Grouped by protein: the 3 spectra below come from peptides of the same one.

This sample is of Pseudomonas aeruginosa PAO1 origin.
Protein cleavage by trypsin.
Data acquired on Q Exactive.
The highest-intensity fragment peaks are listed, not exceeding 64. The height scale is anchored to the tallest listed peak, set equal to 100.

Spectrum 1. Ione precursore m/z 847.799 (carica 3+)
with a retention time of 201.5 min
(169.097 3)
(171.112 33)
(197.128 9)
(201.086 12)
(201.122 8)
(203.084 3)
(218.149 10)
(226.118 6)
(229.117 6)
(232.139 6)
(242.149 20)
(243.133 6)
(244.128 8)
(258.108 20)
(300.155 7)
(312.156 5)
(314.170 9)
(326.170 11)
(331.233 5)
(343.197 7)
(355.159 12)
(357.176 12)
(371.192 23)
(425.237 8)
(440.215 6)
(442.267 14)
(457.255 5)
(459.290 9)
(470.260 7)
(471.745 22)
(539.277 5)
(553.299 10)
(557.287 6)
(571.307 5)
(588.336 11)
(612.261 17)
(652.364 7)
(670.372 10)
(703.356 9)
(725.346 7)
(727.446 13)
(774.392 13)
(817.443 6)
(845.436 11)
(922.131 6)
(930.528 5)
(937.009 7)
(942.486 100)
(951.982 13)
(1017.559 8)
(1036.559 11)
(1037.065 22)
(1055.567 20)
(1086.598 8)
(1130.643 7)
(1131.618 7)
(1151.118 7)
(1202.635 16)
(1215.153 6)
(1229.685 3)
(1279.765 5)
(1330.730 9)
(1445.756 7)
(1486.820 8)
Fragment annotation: 218.149: y2 +AK, 331.233: y3 +I, 459.290: y4 +Q, 588.336: y5 +E, 703.356: y6 +D, 774.392: y7 +A, 845.436: y8 +A, 942.486: y9 +P, 471.745: y9(2+), 1055.567: y10 +L, 1202.635: y11 +F, 1330.730: y12 +K, 1445.756: y13 +D, 1036.559: y19(2+), 171.112: b2 +LG, 242.149: b3 +A, 371.192: b4 +E, 470.260: b5 +V, 571.307: b6 +T, 670.372: b7 +V, 1486.820: b14, 201.122: y2-NH3, 442.267: y4-NH3, 553.299: b6-H2O, 652.364: b7-H2O, 343.197: a4, 169.097: int. PA, 201.086: int. AE, 229.117: int. EV, 243.133: int. LE, 244.128: int. DK, 258.108: int. EQ, 300.155: int. AEV, 314.170: int. LEA, 355.159: int. PAAD, 357.176: int. GAEV, 612.261: int. PAADEQ, 1037.065: y19(2+) isotope
Peptide call: LGAEVTVLEALDKFLPAADEQIAK
Reliability: confident

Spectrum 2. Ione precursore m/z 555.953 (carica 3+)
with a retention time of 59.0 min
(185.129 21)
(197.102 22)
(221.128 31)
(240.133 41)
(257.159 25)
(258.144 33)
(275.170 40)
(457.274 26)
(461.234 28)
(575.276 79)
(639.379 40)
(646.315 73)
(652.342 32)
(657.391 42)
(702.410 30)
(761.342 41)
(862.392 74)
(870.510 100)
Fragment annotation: 275.170: y2 +QK, 461.234: y4 +GE, 575.276: y5 +N, 646.315: y6 +A, 761.342: y7 +D, 862.392: y8 +T, 257.159: b2 +KQ, 457.274: b4 +VT, 657.391: b6 +VT, 258.144: y2-NH3, 240.133: b2-NH3, 639.379: b6-H2O
Peptide call: KQVTVTFTDANGEQK
Reliability: confident

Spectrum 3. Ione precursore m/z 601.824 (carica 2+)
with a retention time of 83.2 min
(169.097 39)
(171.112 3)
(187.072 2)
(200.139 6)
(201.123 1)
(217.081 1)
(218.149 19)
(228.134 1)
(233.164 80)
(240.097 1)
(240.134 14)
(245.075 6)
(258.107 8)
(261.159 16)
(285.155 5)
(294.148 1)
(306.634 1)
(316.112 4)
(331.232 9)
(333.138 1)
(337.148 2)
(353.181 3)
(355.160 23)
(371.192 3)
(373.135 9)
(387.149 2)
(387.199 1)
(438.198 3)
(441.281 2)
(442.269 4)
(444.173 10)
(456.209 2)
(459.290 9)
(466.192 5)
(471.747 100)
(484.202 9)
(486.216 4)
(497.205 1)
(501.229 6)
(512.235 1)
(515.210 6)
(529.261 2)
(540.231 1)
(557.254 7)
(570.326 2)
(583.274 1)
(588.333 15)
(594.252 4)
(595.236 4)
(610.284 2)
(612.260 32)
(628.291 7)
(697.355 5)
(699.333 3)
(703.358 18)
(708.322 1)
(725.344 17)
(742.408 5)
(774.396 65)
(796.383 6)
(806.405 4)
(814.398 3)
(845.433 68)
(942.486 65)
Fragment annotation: 218.149: y2 +AK, 331.232: y3 +I, 459.290: y4 +Q, 588.333: y5 +E, 703.358: y6 +D, 774.396: y7 +A, 845.433: y8 +A, 942.486: y9 +P, 471.747: y9(2+), 261.159: b2 +FL, 200.139: y2-H2O, 201.123: y2-NH3, 441.281: y4-H2O, 442.269: y4-NH3, 570.326: y5-H2O, 233.164: a2, 169.097: int. PA, 187.072: int. AD, 217.081: int. DE-CO, 240.097: int. EQ-H2O, 240.134: int. PAA, 245.075: int. DE, 258.107: int. EQ, 316.112: int. ADE, 353.181: int. EQI-H2O, 355.160: int. PAAD, 371.192: int. EQI, 373.135: int. DEQ, 387.149: int. AADE, 444.173: int. ADEQ, 484.202: int. PAADE, 486.216: int. DEQI, 612.260: int. PAADEQ
Peptide call: FLPAADEQIAK
Reliability: confident

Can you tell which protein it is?
Dihydrolipoyl dehydrogenase (lpdG, Q9I3D1).

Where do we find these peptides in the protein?
LGAEVTVLEALDKFLPAADEQIAK (203-226), FLPAADEQIAK (216-226), KQVTVTFTDANGEQK (253-267).

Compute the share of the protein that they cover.
39 out of 478 residues (8%).